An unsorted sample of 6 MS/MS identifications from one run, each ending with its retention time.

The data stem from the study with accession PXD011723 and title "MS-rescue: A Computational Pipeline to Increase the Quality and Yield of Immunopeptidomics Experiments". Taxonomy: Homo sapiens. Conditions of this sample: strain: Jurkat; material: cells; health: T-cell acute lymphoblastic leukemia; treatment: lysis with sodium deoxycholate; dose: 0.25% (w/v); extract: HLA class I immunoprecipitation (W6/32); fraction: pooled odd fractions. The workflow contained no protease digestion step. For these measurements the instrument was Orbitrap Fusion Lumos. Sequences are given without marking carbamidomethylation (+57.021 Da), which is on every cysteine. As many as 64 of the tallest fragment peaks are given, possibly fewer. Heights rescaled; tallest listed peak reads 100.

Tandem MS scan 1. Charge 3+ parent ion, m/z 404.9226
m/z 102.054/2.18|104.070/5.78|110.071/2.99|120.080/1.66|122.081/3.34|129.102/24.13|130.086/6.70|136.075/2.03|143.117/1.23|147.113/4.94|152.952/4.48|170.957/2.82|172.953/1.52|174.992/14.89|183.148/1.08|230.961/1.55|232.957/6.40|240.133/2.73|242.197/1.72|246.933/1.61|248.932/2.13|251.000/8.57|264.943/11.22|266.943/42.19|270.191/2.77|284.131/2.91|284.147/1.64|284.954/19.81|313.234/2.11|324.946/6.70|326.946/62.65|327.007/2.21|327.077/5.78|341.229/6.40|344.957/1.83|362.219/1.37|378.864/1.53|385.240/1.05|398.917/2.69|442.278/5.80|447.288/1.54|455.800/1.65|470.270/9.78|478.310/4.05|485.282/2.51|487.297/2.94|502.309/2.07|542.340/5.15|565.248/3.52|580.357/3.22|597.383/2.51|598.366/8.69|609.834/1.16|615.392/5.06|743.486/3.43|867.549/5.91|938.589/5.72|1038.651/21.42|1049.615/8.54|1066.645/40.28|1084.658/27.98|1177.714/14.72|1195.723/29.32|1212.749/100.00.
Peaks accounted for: {"147.113": "y(1)", "502.309": "y(4)", "615.392": "y(5)", "743.486": "y(6)", "270.191": "b(2)", "341.229": "b(3)", "470.270": "b(4)", "598.366": "b(5)", "867.549": "b(7)", "938.589": "b(8)", "1066.645": "b(9)", "129.102": "y(1)-H2O", "130.086": "y(1)-NH3", "485.282": "y(4)-NH3", "580.357": "b(5)-H2O", "1049.615": "b(9)-NH3", "242.197": "a(2)", "313.234": "a(3)", "442.278": "a(4)", "1038.651": "a(9)", "398.917": "prec-H2O+++", "1212.749": "prec", "102.054": "Imm-E"}
Peptide: RLAEKLRAQK, almost certain, 99%
Eluted at 24.8 min

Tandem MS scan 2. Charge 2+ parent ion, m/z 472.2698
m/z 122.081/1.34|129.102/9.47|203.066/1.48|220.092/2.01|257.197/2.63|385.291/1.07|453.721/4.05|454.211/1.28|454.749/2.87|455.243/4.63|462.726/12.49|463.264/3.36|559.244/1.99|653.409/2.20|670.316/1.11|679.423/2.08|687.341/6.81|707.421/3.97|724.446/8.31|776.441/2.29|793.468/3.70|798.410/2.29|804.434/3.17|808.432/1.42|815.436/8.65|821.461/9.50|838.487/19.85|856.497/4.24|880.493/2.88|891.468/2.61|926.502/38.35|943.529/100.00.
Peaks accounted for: {"220.092": "y(2)", "559.244": "y(6)", "687.341": "y(7)", "815.436": "y(8)", "257.197": "b(2)", "385.291": "b(3)", "653.409": "b(6)", "724.446": "b(7)", "838.487": "b(8)", "203.066": "y(2)-NH3", "670.316": "y(7)-NH3", "798.410": "y(8)-NH3", "707.421": "b(7)-NH3", "821.461": "b(8)-NH3", "463.264": "prec-H2O++", "943.529": "prec"}
Peptide: KKKGPNANS, almost certain, 99%
Eluted at 19.7 min

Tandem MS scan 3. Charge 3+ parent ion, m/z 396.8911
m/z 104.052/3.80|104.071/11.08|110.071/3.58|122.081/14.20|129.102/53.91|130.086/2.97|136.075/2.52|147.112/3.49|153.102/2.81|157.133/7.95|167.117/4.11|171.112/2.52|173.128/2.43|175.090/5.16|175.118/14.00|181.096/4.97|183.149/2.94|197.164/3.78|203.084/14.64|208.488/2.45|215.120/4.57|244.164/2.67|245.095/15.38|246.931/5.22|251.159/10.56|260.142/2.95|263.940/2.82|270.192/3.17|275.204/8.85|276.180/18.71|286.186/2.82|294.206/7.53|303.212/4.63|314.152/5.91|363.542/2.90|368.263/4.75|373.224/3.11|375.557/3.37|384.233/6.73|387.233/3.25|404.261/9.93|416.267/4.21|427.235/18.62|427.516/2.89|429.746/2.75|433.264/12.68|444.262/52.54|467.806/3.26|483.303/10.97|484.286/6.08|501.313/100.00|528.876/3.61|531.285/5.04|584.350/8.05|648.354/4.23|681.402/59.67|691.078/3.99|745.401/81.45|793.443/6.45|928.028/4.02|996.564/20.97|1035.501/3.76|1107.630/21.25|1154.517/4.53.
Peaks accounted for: {"175.118": "y(1)", "303.212": "y(2)", "404.261": "y(3)", "501.313": "y(4)", "251.159": "y(4)++", "648.354": "y(5)", "745.401": "y(6)", "429.746": "y(7)++", "260.142": "b(2)", "444.262": "b(4)", "286.186": "y(2)-NH3", "387.233": "y(3)-NH3", "483.303": "y(4)-H2O", "484.286": "y(4)-NH3", "584.350": "y(5)-CH4SO", "681.402": "y(6)-CH4SO", "996.564": "y(9)-CH4SO", "314.152": "b(3)-NH3", "427.235": "b(4)-NH3", "416.267": "a(4)", "375.557": "prec-CH4SO+++", "175.090": "internal-MA-CO", "203.084": "internal-MA", "245.095": "internal-PM[Oxidation]", "104.052": "Imm-M"}
Peptide: KMALPM[Oxidation]PTKR, almost certain, 99%
Eluted at 30.0 min

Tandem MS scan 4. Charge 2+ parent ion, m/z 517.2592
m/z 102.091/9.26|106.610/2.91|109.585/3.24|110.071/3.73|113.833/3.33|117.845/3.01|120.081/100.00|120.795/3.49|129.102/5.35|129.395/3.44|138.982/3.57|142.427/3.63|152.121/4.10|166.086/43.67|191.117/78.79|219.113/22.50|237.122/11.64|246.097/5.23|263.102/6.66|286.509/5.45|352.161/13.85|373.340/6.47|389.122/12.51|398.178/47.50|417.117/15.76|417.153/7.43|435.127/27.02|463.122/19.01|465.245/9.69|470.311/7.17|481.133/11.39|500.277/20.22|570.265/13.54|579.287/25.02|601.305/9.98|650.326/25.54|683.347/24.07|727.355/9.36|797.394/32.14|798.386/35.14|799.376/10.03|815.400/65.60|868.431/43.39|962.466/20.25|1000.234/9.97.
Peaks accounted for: {"166.086": "y(1)", "237.122": "y(2)", "601.305": "y(5)", "815.400": "y(7)", "962.466": "y(8)", "219.113": "b(2)", "570.265": "b(5)", "683.347": "b(6)", "797.394": "b(7)", "868.431": "b(8)", "798.386": "y(7)-NH3", "191.117": "a(2)", "263.102": "internal-FD", "352.161": "internal-DVH", "465.245": "internal-DVHL", "110.071": "Imm-H", "120.081": "Imm-F"}
Peptide: AFDVHLNAF, almost certain, 99%
Eluted at 74.5 min

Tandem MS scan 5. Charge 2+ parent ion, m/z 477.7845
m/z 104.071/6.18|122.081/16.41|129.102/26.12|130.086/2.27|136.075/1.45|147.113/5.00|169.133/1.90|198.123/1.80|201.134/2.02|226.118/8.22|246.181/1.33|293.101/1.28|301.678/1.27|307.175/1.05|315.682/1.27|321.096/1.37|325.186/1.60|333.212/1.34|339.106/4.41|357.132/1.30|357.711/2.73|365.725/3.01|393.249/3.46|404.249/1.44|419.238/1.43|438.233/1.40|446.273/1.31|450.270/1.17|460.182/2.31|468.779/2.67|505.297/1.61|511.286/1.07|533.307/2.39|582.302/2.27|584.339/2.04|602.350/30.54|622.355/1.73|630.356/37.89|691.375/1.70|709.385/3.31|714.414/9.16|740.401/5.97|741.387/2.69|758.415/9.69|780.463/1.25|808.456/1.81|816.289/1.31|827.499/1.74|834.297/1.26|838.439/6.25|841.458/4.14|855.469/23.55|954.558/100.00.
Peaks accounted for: {"147.113": "y(1)", "246.181": "y(2)", "333.212": "y(3)", "404.249": "y(4)", "505.297": "y(5)", "602.350": "y(6)", "301.678": "y(6)++", "365.725": "y(7)++", "450.270": "b(4)", "622.355": "b(6)", "709.385": "b(7)", "808.456": "b(8)", "129.102": "y(1)-H2O", "130.086": "y(1)-NH3", "584.339": "y(6)-H2O", "533.307": "b(5)-H2O", "691.375": "b(7)-H2O", "780.463": "a(8)", "468.779": "prec-H2O++", "954.558": "prec"}
Peptide: [Gln->pyro-Glu]-QLKPTASVK, almost certain, 99%
Eluted at 35.6 min

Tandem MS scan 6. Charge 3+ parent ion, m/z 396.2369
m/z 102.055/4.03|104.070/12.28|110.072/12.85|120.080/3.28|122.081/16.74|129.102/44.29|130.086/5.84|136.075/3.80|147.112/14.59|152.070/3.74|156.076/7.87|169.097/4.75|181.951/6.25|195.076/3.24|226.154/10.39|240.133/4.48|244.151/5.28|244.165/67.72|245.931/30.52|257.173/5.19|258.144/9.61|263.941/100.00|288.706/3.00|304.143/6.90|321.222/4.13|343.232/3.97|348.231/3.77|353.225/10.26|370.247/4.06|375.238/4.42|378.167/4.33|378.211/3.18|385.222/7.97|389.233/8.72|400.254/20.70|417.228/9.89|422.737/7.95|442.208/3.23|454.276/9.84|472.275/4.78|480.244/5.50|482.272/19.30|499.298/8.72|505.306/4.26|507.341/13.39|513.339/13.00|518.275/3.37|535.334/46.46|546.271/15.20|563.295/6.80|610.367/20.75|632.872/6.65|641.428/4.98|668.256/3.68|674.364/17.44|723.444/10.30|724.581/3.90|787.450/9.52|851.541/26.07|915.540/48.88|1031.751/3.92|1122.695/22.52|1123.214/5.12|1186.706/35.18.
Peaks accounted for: {"147.112": "y(1)", "244.165": "y(2)", "343.232": "y(3)", "400.254": "y(4)", "513.339": "y(5)", "257.173": "y(5)++", "641.428": "y(6)", "321.222": "y(6)++", "304.143": "b(2)", "417.228": "b(3)", "546.271": "b(4)", "674.364": "b(5)", "787.450": "b(6)", "422.737": "b(7)++", "472.275": "b(8)++", "129.102": "y(1)-H2O", "130.086": "y(1)-NH3", "226.154": "y(2)-H2O", "482.272": "b(4)-CH4SO", "610.367": "b(5)-CH4SO", "385.222": "b(6)-H2O++", "389.233": "a(3)", "518.275": "a(4)", "102.055": "Imm-E"}
Peptide: RM[Oxidation]LEKLGVPK, almost certain, 99%
Eluted at 35.4 min